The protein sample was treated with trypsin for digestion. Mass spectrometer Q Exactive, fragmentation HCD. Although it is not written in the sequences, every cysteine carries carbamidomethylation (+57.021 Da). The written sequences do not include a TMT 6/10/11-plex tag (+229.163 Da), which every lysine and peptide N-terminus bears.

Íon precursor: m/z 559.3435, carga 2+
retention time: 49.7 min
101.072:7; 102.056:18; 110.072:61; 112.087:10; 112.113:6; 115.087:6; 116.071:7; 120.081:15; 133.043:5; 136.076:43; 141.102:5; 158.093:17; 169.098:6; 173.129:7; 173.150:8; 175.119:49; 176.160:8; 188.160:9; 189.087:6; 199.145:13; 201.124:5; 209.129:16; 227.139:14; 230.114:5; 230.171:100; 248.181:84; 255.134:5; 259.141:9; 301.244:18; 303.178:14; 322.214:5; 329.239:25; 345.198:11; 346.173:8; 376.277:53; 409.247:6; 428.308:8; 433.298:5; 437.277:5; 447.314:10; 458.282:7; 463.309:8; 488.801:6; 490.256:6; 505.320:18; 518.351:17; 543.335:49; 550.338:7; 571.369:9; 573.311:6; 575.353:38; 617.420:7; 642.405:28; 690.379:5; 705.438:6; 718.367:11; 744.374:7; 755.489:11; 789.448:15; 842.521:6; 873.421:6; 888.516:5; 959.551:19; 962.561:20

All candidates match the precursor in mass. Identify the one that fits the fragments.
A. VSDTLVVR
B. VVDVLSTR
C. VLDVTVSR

B - VVDVLSTR.

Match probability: 0.99
Interpreted peaks: 112.09 -> imm R-NH3; 158.09 -> y1-NH3; 175.12 -> y1; 230.17 -> intact tag; 259.14 -> y2-NH3; 301.24 -> a1; 329.24 -> b1; 346.17 -> y3-NH3; 428.31 -> b2; 543.34 -> b3; 550.34 -> precursor-H2O(2+); 575.35 -> y5; 642.41 -> b4; 690.38 -> y6; 755.49 -> b5; 789.45 -> y7; 842.52 -> b6
Further peaks fit a co-eluting peptide: DIDGNEVSLEK [z=3] - 376.28 -> y1; 458.28 -> b2; 505.32 -> y2; 573.31 -> b3; 705.44 -> y4; 744.37 -> b5; 873.42 -> b6